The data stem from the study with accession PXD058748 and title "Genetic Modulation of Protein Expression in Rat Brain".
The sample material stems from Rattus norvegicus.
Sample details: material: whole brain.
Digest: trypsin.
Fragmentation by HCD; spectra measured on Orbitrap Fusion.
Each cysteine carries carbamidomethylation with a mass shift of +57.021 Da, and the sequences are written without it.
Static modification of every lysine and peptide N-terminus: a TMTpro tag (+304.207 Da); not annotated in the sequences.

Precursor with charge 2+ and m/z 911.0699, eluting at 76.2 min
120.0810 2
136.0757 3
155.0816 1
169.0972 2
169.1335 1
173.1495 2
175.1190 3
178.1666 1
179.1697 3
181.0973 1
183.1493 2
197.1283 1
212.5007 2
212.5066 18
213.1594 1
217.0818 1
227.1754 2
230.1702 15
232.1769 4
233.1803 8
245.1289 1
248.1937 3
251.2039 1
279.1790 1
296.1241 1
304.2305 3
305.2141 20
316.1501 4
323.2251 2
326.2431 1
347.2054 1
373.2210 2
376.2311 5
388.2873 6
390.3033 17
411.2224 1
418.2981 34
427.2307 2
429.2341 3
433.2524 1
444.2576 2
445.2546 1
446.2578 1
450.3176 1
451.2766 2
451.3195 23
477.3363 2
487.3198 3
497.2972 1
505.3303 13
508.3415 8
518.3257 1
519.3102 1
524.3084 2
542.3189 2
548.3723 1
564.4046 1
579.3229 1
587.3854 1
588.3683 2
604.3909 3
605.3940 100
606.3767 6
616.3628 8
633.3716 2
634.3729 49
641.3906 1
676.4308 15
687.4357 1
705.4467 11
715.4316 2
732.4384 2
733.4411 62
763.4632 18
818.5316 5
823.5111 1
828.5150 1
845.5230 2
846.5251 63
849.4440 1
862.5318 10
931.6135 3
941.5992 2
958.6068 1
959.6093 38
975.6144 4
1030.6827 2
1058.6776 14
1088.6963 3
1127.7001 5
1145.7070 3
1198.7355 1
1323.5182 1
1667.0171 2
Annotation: 155.08 internal PG | 169.10 internal AP | 213.16 internal VL | 217.08 internal SE | 227.18 internal LL | 305.21 whole tag | 316.15 internal SEV | 326.24 internal VLL | 390.30 a1 | 418.30 b1 | 429.23 internal SEVL | 451.32 y1 | 477.34 a2 | 487.32 b2-H2O | 505.33 b2 | 508.34 y2 | 587.39 y3-H2O | 588.37 y3-NH3 | 605.39 y3 | 606.38 a3 | 616.36 b3-H2O | 634.37 b3 | 676.43 y4 | 705.45 a4 | 715.43 b4-H2O | 733.44 b4 | 763.46 y5 | 818.53 a5 | 828.52 b5-H2O | 846.53 b5 | 862.53 y6 | 931.61 a6 | 941.60 b6-H2O | 959.61 b6 | 975.61 y7 | 1030.68 a7 | 1058.68 b7 | 1088.70 y8 | 1127.70 b8-H2O | 1145.71 b8 | 1198.74 b9-H2O
Best candidate: LSEVLLVSAPGK
Chance of being right: 99%
Competing matches: none
Mods: only the fixed ones; Molecular formula: C71[13C]14H147N15[15N]4O23; Explained intensity: 81%; Cleavages seen: 11 of 11